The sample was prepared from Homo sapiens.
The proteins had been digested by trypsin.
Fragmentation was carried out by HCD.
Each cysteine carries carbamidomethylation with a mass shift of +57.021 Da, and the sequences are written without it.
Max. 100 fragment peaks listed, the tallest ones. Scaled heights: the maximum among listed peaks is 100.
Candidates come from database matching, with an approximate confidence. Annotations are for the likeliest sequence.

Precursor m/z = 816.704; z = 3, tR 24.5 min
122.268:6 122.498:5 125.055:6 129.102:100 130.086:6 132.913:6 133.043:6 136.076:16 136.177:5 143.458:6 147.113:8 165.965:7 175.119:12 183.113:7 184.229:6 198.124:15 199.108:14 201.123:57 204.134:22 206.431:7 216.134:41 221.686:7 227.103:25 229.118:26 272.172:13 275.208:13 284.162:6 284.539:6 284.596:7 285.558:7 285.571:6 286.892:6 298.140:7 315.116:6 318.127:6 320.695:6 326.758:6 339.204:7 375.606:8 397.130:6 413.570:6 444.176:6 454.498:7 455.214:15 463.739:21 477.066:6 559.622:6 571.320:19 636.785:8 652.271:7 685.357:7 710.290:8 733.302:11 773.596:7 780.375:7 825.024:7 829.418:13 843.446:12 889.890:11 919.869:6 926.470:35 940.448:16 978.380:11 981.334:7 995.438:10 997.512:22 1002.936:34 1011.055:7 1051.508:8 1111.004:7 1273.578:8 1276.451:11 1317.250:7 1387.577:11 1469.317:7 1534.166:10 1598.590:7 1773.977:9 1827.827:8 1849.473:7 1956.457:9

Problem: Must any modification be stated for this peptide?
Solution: Negative.

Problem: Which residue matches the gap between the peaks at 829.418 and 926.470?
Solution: The two peaks differ by 97.052; this matches proline (P), residue mass 97.053.

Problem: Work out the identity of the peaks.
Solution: 147.113 [y1] | 275.208 [y2] | 829.418 [y7] | 926.470 [y8] | 463.739 [y8++] | 997.512 [y9] | 636.785 [y11++] | 889.890 [y15++] | 1002.936 [y17++] | 229.118 [b2] | 129.102 [y1-H2O] | 130.086 [y1-NH3] | 298.140 [b3-H2O] | 201.123 [a2] | 455.214 [int. PEVE] | 652.271 [int. PSHNSE] | 733.302 [int. PEVEYD] | 133.043 [immonium C(cam)] | 136.076 [immonium Y]

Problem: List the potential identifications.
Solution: DLSKPEVEYDCDAPSHNSEKK (high, 99%)

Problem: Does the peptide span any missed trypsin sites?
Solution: 1: after K20.

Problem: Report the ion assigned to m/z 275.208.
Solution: Peak m/z 275.208 -> y2: the last 2 residues (KK), charge 1+.

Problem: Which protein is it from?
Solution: Transcription intermediary factor 1-alpha (TRIM24, O15164), residues 872 to 892.